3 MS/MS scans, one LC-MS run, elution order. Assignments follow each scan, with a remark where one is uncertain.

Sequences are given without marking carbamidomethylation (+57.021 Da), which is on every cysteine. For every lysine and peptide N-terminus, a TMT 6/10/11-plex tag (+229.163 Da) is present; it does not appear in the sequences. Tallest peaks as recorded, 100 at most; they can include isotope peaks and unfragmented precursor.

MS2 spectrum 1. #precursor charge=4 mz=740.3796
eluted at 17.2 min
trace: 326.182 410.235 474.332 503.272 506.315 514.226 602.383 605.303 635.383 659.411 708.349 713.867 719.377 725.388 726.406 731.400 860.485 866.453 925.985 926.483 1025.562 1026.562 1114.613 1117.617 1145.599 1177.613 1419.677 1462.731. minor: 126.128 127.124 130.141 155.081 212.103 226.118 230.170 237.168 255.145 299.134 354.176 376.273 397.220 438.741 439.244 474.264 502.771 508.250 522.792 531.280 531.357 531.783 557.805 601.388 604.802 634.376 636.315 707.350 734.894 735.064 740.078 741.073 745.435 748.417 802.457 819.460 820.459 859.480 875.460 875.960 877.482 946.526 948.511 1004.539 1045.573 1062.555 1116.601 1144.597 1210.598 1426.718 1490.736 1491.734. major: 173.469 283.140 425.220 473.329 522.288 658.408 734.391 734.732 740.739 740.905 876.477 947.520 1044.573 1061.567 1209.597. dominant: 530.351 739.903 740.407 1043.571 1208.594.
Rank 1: LYQGGAGAGGM(ox)PGGAPGAGAAPSGGSGAGPK with an M+1 precursor - 99%
Chemical formula: C120[13C]8H203N35[15N]2O41S; Bonds covered: 22 of 30; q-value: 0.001; From protein: Uncharacterized protein (CHLRE_08g372100v5, A8JEU4); Taxon: Chlamydomonas reinhardtii
Assignments:
tag reporter 126.128
tag reporter 127.124
tag reporter 130.141
internal-PG 155.081
internal-PGG 212.103
internal-GAP 226.118
tag ion 230.170
y2++ 237.168
internal-PGGA 283.140
internal-PSGG 299.134
internal-PGAGA 354.176
y1+ 376.273
y2+ 473.329
y2+ 13C 474.332
b2+ 506.315
y10++ 522.288
y10++ 13C 522.792
y3+ 530.351
y3+ 13C 531.357
y11++ 557.805
y4+ 601.388
b3+ 634.376
b3+ 13C 635.383
y5+ 658.408
y5+ 13C 659.411
y16-H2O++ 725.388
b5-NH3+ 731.400
y16++ 734.391
y16++ 13C 734.894
y6+ 745.435
b5+ 748.417
y7+ 802.457
b6+ 819.460
b6+ 13C 820.459
y8+ 859.480
y8+ 13C 860.485
y20-H2O++ 866.453
y20++ 875.460
y20++ 13C 875.960
b7+ 876.477
b7+ 13C 877.482
y9+ 946.526
b8+ 947.520
b9+ 1004.539
y10-H2O+ 1025.562
y10-NH3+ 1026.562
y10+ 1043.571
y10+ 13C 1044.573
y10+ 13C2 1045.573
b10+ 1061.567
y11+ 1114.613
b11-CH4SO+ 1144.597
b11-CH4SO+ 13C 1145.599
b11+ 1208.594
b11+ 13C 1209.597
b11+ 13C2 1210.598
b14+ 1419.677
a15+ 1462.731
b15+ 1490.736
b15+ 13C 1491.734

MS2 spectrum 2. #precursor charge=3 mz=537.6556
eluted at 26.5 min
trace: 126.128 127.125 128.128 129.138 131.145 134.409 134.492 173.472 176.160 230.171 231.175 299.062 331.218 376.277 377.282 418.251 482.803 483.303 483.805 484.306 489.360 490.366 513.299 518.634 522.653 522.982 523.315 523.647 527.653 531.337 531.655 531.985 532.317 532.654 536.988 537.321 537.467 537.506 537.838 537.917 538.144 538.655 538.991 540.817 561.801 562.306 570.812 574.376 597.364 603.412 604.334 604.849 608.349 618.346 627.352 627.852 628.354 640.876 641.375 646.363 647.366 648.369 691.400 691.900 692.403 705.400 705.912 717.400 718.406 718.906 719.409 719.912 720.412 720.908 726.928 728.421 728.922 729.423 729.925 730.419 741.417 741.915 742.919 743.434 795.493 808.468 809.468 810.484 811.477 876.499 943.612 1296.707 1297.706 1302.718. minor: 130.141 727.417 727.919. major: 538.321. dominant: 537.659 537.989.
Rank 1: unknown

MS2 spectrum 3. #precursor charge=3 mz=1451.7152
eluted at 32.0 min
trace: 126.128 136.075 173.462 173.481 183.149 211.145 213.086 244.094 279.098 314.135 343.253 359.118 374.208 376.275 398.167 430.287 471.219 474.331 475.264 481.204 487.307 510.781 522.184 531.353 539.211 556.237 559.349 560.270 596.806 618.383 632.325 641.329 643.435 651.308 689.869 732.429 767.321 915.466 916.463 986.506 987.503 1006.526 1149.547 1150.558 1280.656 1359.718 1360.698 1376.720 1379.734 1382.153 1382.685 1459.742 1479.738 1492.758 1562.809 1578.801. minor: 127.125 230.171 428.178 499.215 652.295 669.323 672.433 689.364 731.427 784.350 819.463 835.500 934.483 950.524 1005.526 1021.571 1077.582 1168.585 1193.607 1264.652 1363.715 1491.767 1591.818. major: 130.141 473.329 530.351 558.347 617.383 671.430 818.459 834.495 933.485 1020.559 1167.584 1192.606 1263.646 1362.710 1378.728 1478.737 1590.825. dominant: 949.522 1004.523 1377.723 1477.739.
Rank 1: LSGAIYDAGDAVDIPDTNAGLN(deam)GATATSNPLYADSNSGPK - 75% / LSGAIYDAGDAVDIPDTN(deam)AGLNGATATSNPLYADSNSGPK - 15%
Assignments under the best match:
tag reporter 126.128
tag reporter 127.125
tag reporter 130.141
imm(Y) 136.075
internal-IP-CO 183.149
internal-IP 211.145
internal-PD 213.086
tag ion 230.171
internal-DAG 244.094
internal-YD 279.098
internal-PDT 314.135
b1+ 343.253
internal-DAGD 359.118
internal-PLY 374.208
y1+ 376.275
internal-PDTN 428.178
b2+ 430.287
y2+ 473.329
y2+ 13C 474.331
b3+ 487.307
internal-PDTNA 499.215
y3+ 530.351
y3+ 13C 531.353
internal-PDTNAG 556.237
b4+ 558.347
b4+ 13C 559.349
internal-PLYAD 560.270
y4+ 617.383
y4+ 13C 618.383
y10-NH3++ 632.325
a5+ 643.435
b5+ 671.430
b5+ 13C 672.433
y11++ 689.364
y11++ 13C 689.869
y5+ 731.427
y5+ 13C 732.429
y6+ 818.459
y6+ 13C 819.463
b6+ 834.495
b6+ 13C 835.500
y7+ 933.485
y7+ 13C 934.483
b7+ 949.522
b7+ 13C 950.524
y8-H2O+ 986.506
y8-NH3+ 987.503
y8+ 1004.523
y8+ 13C 1005.526
y8+ 13C2 1006.526
b8+ 1020.559
b8+ 13C 1021.571
b9+ 1077.582
y9-NH3+ 1150.558
y9+ 1167.584
y9+ 13C 1168.585
b10+ 1192.606
b10+ 13C 1193.607
b11+ 1263.646
b11+ 13C 1264.652
y11-H2O+ 1359.718
y11-NH3+ 1360.698
b12+ 1362.710
b12+ 13C 1363.715
y11+ 1377.723
y11+ 13C 1378.728
y11+ 13C2 1379.734
b13-H2O+ 1459.742
b13+ 1477.739
b13+ 13C 1478.737
b13+ 13C2 1479.738
y12+ 1491.767
y12+ 13C 1492.758
y13+ 1578.801
b14+ 1590.825
b14+ 13C 1591.818

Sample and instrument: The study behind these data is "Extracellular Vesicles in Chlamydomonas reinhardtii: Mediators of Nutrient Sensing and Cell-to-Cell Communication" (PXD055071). The sample was prepared from Chlamydomonas reinhardtii. Sample conditions: material: extracellular vesicles from culture medium. The digestion used trypsin. Fragmentation was carried out by HCD, with Orbitrap Fusion as the instrument.